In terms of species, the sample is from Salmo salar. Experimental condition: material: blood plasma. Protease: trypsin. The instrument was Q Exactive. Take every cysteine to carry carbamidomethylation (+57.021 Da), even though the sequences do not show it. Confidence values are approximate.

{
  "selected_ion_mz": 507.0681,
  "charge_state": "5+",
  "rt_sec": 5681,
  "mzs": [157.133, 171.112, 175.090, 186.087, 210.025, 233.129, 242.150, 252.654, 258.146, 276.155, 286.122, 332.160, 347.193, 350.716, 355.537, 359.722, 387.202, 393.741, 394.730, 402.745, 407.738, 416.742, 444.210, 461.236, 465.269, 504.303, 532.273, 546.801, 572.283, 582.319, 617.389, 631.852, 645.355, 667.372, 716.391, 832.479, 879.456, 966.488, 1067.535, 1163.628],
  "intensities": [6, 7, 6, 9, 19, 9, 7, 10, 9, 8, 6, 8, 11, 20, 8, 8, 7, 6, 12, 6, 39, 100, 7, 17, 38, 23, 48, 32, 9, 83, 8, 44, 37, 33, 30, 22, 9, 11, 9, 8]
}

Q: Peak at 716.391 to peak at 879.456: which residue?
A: The interval measures 163.065 and matches tyrosine (Y), residue mass 163.063.

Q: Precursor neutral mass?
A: From (m/z − 1.00728) × 5 we get 2530.304 Da.

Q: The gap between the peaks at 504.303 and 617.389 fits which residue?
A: A gap of 113.086 fits leucine or isoleucine (L/I), residue mass 113.084.

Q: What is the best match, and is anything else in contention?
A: RLPHLTNPYAVAMTSYALANAEK, firm

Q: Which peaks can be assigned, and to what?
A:
* 416.742 = b(7)^2
* 582.319 = b(10)^2
* 532.273 = y(5)
* 631.852 = b(11)^2
* 407.738 = b(7)-H2O^2
* 465.269 = b(8)^2
* 645.355 = y(6)
* 667.372 = b(12)^2
* 546.801 = b(9)^2
* 716.391 = y(7)
* 504.303 = b(4)
* 832.479 = b(7)
* 350.716 = b(6)-H2O^2
* 461.236 = y(4)
* 966.488 = y(9)
* 347.193 = y(3)
* 252.654 = b(4)^2
* 1067.535 = y(10)
* 258.146 = y(2)-H2O
* 186.087 = internal AN
* 879.456 = y(8)
* 359.722 = b(6)^2
* 1163.628 = b(10)
* 276.155 = y(2)
* 617.389 = b(5)
* 332.160 = internal PYA
* 171.112 = internal AV
* 242.150 = internal AVA
* 444.210 = y(4)-NH3

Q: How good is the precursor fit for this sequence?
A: Referenced to the computed m/z of 507.0673, the error is +1.5 ppm.

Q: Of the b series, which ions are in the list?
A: b4, b5, b6, b7, b8, b9, b10, b11 and b12.

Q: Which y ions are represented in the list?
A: y2, y3, y4, y5, y6, y7, y8, y9 and y10.